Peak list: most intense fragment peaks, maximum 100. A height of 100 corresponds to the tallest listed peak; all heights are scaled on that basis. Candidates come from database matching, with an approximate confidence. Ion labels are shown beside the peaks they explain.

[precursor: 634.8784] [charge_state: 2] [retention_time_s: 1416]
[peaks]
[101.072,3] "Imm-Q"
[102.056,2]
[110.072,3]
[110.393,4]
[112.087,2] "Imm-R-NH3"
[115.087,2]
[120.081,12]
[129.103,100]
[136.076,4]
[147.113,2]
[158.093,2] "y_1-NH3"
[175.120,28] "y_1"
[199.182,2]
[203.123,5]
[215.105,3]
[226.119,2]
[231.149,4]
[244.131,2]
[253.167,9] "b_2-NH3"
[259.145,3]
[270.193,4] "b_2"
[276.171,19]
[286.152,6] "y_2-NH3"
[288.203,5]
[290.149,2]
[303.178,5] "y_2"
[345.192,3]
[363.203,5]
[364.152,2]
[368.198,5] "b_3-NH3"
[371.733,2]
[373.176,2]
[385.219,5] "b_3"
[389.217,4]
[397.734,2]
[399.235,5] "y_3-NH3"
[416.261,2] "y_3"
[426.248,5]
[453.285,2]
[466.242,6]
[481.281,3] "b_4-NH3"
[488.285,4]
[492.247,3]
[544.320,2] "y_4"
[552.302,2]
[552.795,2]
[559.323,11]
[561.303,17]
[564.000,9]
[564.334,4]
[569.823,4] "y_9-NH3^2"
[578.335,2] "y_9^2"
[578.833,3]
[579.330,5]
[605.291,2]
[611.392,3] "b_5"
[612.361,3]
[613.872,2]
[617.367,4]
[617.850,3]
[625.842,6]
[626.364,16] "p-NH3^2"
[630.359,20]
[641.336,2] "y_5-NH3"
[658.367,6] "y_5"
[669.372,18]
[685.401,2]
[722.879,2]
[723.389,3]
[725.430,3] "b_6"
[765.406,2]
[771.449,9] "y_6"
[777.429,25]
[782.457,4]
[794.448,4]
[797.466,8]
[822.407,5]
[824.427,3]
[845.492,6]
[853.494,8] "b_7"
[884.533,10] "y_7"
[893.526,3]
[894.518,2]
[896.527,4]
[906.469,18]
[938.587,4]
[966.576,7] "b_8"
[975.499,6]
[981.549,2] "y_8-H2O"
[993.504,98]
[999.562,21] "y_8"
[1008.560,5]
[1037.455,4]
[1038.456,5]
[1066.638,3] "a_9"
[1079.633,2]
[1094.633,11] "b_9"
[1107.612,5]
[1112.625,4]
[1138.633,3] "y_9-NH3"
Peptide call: LRDILNQIQR
Reliability: 0.99
Alternatives: n/a
Theoretical neutral mass: 1267.7361 Da
Matched intensity: 26%
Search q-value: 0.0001
Source protein: 3'-phosphate/5'-hydroxy nucleic acid ligase (SAMN02745219_00991, A0A1M6DNX5)
Protein positions: 92-101
Observed mass: 1267.742 Da
Residues whose order the peaks leave open: none
Likely also present: FKSEFAAVVDR, charge 2, m/z 634.84; its peaks: b_2 276.171, y_2 290.149, b_3 363.203, y_3 389.217, y_4 488.285, b_4 492.247, y_5 559.323, y_6 630.359, y_7 777.429, y_8 906.469, y_9 993.504

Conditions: Species sampled: Desulfofundulus sp. TPOSR. Sample details: strain: TPOSR (DSM 110707); genome: GCF_011393055.1; material: cells; treatment: lactate (20 mM) as electron donor; time: mid-exponential phase. Proteins were subjected to digestion with trypsin. Spectra were acquired by HCD fragmentation; the instrument was Orbitrap Exploris 480.